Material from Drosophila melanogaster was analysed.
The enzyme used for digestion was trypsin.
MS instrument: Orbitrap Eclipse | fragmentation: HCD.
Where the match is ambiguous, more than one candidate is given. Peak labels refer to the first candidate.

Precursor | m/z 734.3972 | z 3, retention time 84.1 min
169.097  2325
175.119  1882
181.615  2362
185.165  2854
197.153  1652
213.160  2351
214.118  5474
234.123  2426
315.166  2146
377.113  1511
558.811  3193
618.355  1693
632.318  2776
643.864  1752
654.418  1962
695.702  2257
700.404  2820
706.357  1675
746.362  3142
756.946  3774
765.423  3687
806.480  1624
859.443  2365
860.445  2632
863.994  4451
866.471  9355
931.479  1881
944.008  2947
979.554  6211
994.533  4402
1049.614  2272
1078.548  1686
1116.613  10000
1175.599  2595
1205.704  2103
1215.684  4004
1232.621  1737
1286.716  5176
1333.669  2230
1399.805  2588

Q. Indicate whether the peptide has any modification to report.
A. Yes. Modification list: carbamidomethylation on C4.

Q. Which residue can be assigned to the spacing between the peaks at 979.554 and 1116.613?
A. A difference of 137.059 is observed; it matches histidine (H), residue mass 137.059.

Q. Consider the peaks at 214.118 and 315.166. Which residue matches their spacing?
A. The gap equals 101.048 and corresponds to threonine (T), which has a residue mass of 101.048.

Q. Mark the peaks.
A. 175.119 is y_1 +R, 618.355 is y_6, 765.423 is y_7 +F, 866.471 is y_8 +T, 979.554 is y_9 +L, 1116.613 is y_10 +H, 558.811 is y_10(2+), 1215.684 is y_11 +V, 1286.716 is y_12 +A, 643.864 is y_12(2+), 1399.805 is y_13 +L, 700.404 is y_13(2+), 756.946 is y_14(2+) +L, 806.480 is y_15(2+) +V, 863.994 is y_16(2+) +D, 944.008 is y_17(2+) +C(cam), 994.533 is y_18(2+) +T, 214.118 is b_2 +VN, 315.166 is b_3 +T, 377.113 is internal TC(cam)D

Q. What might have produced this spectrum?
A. VNTC(cam)DVLLAVHLTFSSVLGR
Confidence in the match: 0.99
Further peaks fit a co-eluting peptide: VLASGLLLVTGPFALNSC(cam)PLR, 3+, precursor 733.42. Ions: 213.160 is b_2, 632.318 is y_5, 654.418 is b_7, 746.362 is y_6, 859.443 is y_7